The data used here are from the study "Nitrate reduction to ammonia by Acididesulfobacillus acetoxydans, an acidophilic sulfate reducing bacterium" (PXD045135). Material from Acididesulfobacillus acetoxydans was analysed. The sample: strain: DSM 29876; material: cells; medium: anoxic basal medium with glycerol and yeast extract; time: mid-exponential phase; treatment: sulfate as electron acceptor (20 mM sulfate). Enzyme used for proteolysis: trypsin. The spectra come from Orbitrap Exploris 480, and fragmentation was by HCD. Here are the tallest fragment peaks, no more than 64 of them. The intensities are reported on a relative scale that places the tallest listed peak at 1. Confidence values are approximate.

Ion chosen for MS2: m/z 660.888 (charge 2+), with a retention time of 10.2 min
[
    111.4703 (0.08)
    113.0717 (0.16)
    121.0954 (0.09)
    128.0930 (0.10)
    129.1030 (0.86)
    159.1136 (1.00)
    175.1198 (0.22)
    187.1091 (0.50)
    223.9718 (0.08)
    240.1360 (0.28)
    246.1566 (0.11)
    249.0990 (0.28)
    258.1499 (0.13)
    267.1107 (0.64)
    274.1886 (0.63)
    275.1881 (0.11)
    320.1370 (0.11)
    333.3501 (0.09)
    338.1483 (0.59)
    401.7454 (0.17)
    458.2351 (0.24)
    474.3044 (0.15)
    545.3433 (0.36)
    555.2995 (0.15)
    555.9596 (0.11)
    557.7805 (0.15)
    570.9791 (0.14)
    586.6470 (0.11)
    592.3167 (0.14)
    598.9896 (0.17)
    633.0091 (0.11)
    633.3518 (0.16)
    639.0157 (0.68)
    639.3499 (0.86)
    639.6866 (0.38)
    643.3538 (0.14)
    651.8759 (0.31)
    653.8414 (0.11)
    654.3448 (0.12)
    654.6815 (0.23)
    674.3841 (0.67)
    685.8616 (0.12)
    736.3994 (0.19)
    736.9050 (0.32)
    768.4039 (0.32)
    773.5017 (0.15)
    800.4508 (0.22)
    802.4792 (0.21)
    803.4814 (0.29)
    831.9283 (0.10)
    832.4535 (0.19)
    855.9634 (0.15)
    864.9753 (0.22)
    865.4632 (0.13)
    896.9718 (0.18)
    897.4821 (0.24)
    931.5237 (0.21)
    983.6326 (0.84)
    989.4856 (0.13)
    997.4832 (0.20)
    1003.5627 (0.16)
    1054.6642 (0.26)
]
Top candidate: EHAPLAIKASGVK, 90%
Elemental formula: C59H101N17O17
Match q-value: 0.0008
Observed mass: 1319.761 Da
Order taken from the database: E1-H2, P4-L5, A6-K13
Matched peaks: y1-H2O+ = 129.1030, y10+ = 983.6326, b2+ = 267.1107, b3+ = 338.1483, p-H2O++ = 651.8759, b2-H2O+ = 249.0990, y11+ = 1054.6642, y8+ = 773.5017, b3-H2O+ = 320.1370
Further peaks fit a co-eluting peptide: SVEKGKM(ox)EAAEKEAVLSR [z=3] - y1+ = 175.1198, b2+ = 187.1091, y4+ = 474.3044, y5+ = 545.3433, y6+ = 674.3841, y7+ = 802.4792, y8+ = 931.5237